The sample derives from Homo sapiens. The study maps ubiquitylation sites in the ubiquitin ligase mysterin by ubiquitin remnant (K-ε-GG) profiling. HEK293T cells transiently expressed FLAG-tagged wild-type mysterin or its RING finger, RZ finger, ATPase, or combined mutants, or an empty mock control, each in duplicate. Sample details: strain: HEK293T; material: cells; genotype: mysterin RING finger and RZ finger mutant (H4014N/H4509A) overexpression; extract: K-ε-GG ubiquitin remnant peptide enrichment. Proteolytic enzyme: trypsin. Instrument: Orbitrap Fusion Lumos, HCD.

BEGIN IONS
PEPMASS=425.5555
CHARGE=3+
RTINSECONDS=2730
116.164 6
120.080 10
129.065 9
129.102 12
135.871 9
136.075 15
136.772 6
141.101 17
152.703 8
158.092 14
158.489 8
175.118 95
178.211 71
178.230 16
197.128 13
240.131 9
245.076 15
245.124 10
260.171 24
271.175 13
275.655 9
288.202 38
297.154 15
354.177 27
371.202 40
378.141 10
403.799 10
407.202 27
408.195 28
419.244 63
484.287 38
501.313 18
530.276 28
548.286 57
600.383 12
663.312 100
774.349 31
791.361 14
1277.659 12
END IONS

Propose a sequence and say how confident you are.
K[GG]QLQDEMLR (99%)

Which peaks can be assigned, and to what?
158.092 [y1-17] | 175.118 [y1] | 245.076 [DE internal] | 271.175 [y2-17] | 288.202 [y2] | 354.177 [b2-17] | 371.202 [b2] | 419.244 [y3] | 484.287 [b3] | 530.276 [y4-18] | 548.286 [y4] | 663.312 [y5] | 774.349 [y6-17] | 791.361 [y6]

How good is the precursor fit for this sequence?
Using the theoretical m/z of 425.5556, one obtains an error of -0.2 ppm.